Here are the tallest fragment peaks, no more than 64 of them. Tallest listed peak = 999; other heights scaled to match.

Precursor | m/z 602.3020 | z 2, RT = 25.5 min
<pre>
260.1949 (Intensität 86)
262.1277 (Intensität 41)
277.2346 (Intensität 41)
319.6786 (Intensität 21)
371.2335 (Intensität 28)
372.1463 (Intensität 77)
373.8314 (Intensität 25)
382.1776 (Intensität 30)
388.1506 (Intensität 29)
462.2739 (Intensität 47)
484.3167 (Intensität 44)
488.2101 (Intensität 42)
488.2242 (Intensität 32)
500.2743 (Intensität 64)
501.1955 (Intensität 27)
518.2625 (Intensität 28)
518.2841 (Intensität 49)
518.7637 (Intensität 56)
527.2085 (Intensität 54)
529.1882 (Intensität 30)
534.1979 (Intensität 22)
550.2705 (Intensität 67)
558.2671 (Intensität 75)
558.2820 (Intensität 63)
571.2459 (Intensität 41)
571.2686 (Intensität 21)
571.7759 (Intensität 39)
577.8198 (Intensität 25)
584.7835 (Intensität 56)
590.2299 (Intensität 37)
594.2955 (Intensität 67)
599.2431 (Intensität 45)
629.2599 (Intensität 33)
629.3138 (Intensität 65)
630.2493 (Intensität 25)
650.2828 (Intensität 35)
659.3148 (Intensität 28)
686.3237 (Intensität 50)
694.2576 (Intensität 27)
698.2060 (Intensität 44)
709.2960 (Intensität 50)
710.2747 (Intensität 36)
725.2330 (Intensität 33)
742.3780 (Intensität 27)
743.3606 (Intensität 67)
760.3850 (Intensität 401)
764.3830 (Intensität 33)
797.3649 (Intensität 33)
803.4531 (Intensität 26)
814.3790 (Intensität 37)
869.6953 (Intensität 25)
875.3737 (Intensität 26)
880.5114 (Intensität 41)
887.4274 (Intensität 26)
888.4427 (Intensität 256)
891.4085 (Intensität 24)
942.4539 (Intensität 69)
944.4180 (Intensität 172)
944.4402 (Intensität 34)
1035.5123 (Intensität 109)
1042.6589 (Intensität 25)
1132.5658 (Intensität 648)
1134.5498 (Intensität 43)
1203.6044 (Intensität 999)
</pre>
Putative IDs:
  APFQNQEEIK (0.99)
Mods: none
Theoretical neutral mass: 1202.5932 Da
Cleavages seen: 7 of 9
Peptide ends: one end was not made by the enzyme
Fragment matches:
260.1949 y_2
518.2841 y_4
760.3850 y_6
888.4427 y_7
1035.5123 y_8
518.2625 y_8++
1132.5658 y_9
558.2671 b_5
686.3237 b_6
944.4180 b_8
371.2335 y_3-H2O
500.2743 y_4-H2O
629.3138 y_5-NH3
742.3780 y_6-H2O
743.3606 y_6-NH3
797.3649 b_7-H2O
1203.6044 precursor
501.1955 int. NQEE

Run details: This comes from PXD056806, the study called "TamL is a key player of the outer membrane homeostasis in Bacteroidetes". Origin (species): Flavobacterium johnsoniae. The sample: medium: CYE medium. For digestion, trypsin was used. The measurements were made on timsTOF Pro.